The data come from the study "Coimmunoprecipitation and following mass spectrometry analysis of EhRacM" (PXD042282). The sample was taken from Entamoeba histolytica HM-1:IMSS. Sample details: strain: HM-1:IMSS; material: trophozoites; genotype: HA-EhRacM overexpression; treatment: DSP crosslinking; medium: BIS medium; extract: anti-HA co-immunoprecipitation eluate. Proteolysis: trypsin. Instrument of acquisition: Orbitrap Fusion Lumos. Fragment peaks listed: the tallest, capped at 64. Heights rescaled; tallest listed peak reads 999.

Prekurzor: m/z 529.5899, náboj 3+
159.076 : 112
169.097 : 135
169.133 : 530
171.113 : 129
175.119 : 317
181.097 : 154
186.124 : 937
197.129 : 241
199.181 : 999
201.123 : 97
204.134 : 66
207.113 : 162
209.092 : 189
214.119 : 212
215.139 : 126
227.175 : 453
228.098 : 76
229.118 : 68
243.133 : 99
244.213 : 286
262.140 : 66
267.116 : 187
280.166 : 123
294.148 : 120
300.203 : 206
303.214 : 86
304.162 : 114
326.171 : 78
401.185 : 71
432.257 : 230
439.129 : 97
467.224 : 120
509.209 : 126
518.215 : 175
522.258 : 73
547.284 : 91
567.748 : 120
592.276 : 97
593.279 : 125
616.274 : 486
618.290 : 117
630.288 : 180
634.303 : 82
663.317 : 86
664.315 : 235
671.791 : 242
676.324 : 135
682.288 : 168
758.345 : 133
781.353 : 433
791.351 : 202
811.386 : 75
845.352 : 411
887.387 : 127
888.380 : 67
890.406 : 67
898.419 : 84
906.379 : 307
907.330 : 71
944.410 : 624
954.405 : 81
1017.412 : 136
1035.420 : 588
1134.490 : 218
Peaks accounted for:
199.181  a2
1035.420  y8
616.274  y10²⁺
227.175  b2
906.379  y7
671.791  y11-H2O²⁺
432.257  y3
1134.490  y9
791.351  y6
518.215  y8²⁺
1017.412  y8-H2O
676.324  y5
509.209  y8-H2O²⁺
567.748  y9²⁺
547.284  y4
303.214  y2
326.171  int(EPV)
Sequence: LLEPVEDDEDERK
ID confidence: 0.99
Formula: C66H107N17O28
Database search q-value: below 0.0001
Organism: Entamoeba histolytica
Order not shown by the fragments: R12-K13
Probably mixed in: IGEQYYER/2 at m/z 529.25, with b2 171.113, y1 175.119, y2 304.162, y3 467.224, y4 630.288, y5 758.345, y6 887.387, y7 944.410